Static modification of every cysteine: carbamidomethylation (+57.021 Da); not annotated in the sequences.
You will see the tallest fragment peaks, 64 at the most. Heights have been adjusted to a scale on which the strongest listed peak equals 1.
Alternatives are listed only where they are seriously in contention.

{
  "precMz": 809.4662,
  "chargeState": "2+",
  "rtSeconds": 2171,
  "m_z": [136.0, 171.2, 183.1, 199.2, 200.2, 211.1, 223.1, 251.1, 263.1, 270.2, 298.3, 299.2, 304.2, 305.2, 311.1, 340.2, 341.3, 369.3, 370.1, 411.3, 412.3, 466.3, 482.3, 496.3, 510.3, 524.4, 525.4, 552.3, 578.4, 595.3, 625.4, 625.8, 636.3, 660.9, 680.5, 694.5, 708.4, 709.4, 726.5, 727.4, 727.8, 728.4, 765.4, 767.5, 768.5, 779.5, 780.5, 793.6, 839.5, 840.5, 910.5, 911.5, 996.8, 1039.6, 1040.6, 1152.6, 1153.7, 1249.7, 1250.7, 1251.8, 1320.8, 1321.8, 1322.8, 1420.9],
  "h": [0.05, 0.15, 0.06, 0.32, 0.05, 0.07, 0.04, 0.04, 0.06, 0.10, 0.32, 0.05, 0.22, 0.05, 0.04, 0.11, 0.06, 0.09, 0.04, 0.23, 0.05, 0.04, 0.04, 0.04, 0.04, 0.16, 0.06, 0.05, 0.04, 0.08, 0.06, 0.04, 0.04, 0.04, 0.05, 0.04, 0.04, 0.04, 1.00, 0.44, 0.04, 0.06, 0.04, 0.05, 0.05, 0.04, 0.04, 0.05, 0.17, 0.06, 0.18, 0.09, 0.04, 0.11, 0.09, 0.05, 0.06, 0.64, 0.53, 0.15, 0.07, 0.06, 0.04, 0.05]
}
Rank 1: VVVAPLEAIPPIDER (confidence 99%)
Molecular formula: C74H124N18O22
Theoretical neutral mass: 1616.9138 Da
Error: +2.5 ppm
Cleavages seen: 9 of 14
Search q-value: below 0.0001
From protein: AAA family ATPase, CDC48 subfamily (Nmar_0101, A9A140)
Residues: 97-111
Peaks accounted for:
171.2  a2
199.2  b2
270.2  a3
298.3  b3
304.2  y2
369.3  b4
411.3  y7-H2O++
466.3  b5
625.4  y11++
660.9  y12++
680.5  a7
726.5  y6
727.4  y6 iso1
779.5  b8
839.5  y7
840.5  y7 iso1
910.5  y8
911.5  y8 iso1
1039.6  y9
1040.6  y9 iso1
1152.6  y10
1249.7  y11
1250.7  y11 iso1
1320.8  y12
1321.8  y12 iso1

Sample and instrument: The sample is from Nitrosopumilus maritimus SCM1. Sample conditions: strain: SCM1; material: whole cells; medium: trace metal clean medium with 1 mM ammonia. Enzymatic digestion was performed using trypsin. Spectra were acquired on Orbitrap Fusion. The fragment scans are low resolution (about ±0.5 m/z).